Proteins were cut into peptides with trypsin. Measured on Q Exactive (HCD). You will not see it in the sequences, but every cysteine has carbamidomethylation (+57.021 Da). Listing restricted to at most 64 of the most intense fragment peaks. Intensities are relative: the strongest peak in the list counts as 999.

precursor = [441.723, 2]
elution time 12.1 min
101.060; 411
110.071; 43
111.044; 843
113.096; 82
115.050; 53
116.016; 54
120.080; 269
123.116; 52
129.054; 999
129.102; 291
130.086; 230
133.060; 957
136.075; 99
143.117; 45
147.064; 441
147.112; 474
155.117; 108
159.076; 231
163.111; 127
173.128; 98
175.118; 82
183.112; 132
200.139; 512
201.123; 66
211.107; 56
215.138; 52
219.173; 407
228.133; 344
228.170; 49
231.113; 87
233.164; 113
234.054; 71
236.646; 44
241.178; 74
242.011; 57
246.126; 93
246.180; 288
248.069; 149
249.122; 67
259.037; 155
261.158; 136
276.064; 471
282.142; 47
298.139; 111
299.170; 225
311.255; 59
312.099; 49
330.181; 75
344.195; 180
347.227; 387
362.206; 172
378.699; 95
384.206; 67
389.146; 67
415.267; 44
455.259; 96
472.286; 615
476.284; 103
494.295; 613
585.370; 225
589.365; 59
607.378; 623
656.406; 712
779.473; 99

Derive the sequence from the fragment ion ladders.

For precursor m/z 441.723 and charge 2+: neutral mass 881.431 Da.

y ions read from the C-terminal end; the starting point is water plus a proton (19.018):
y1 147.112: +128.094 = K
y2 246.180: +99.068 = V
y3 347.227: +101.047 = T
y4 494.295: +147.068 = F
y5 607.378: +113.083 = L/I
Gap between the last y ion and the whole peptide (MH+): 275.06 = a mass that would fit C(+57.02) + D

Beginning at a proton (1.007), read the b ions from the N-terminus:
b2 276.064: +275.057 = a mass that would fit C(+57.02) + D
b3 389.146: +113.082 = L/I

The steps fix [275.057]LFTVK, where a mass stands for residues that they leave open. L is written for L/I.

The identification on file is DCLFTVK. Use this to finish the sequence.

Gap 275.057 -> DC(+57.02) (275.058)
Its calculated mass is 881.432 Da, and the precursor gives 881.431.

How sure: very strong
Annotated peaks: 120.080: Imm-F | 129.102: y1-H2O | 130.086: y1-NH3 | 147.112: y1 | 228.170: y2-H2O | 246.180: y2 | 248.069: a2 | 276.064: b2 | 344.195: internal-LFT-H2O | 347.227: y3 | 362.206: internal-LFT | 384.206: y6 2+ | 389.146: b3 | 476.284: y4-H2O | 494.295: y4 | 589.365: y5-H2O | 607.378: y5